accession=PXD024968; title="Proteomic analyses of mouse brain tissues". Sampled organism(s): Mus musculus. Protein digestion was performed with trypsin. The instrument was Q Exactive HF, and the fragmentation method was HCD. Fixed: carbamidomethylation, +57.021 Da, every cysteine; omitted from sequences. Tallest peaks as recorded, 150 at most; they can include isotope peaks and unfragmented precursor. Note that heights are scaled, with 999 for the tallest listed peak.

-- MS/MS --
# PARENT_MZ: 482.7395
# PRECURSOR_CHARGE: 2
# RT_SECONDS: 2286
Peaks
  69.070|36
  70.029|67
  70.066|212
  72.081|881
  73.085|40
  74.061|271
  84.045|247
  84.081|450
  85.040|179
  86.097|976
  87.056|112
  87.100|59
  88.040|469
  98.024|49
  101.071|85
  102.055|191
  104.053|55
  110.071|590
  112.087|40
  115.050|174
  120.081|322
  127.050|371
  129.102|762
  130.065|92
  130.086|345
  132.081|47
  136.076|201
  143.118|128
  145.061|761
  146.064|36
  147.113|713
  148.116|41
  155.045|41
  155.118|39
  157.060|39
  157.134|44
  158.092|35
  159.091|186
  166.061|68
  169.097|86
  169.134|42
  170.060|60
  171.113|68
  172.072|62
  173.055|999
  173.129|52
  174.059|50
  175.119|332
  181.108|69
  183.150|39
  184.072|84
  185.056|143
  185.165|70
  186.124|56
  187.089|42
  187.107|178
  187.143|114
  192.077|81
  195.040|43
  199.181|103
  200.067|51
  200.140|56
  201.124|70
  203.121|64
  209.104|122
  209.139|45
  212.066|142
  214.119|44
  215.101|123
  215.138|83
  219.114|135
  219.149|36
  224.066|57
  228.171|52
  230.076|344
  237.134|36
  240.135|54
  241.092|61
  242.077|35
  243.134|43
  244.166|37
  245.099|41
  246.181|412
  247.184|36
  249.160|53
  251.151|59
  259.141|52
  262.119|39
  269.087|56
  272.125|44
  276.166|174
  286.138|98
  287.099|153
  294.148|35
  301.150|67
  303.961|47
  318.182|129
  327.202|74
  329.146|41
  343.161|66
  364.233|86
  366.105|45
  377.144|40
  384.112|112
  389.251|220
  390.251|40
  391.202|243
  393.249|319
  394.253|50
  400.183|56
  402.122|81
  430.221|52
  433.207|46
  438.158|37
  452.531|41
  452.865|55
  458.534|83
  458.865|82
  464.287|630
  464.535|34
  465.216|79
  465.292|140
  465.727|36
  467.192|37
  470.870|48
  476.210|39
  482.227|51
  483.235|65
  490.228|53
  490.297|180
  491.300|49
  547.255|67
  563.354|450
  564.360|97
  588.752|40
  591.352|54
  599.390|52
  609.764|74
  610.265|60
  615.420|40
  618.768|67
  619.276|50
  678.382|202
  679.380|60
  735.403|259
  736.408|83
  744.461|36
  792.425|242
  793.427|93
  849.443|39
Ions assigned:
147.113 → y1
246.181 → y2
393.249 → y3
464.287 → y4
563.354 → y5
678.382 → y6
735.403 → y7
792.425 → y8
849.443 → y9
173.055 → b2
230.076 → b3
287.099 → b4
402.122 → b5
129.102 → y1-H2O
130.086 → y1-NH3
228.171 → y2-H2O
155.045 → b2-H2O
212.066 → b3-H2O
269.087 → b4-H2O
384.112 → b5-H2O
88.040 → a1
145.061 → a2
87.056 → int(GG-CO)
115.050 → int(GG)
143.118 → int(VA-CO)
171.113 → int(VA)
172.072 → int(GGG)
187.107 → int(DV-CO)
215.101 → int(DV)
219.114 → int(AF)
272.125 → int(GDV)
286.138 → int(DVA)
318.182 → int(VAF)
329.146 → int(GGDV)
343.161 → int(GDVA)
433.207 → int(DVAF)
72.081 → immonium V
84.081 → immonium K-NH3
120.081 → immonium F
73.085 → immonium V iso1
146.064 → a2 iso1
148.116 → y1 iso1
174.059 → b2 iso1
247.184 → y2 iso1
394.253 → y3 iso1
465.292 → y4 iso1
564.360 → y5 iso1
679.380 → y6 iso1
736.408 → y7 iso1
793.427 → y8 iso1
Potential peptides:
#1 DGGGDVAFVK | almost certain
Molecular formula: C42H65N11O15
Matched intensity: 55%
Backbone bonds with an ion: 9 of 9
Observed mass: 963.464 Da
Order not fixed by the main ion series: none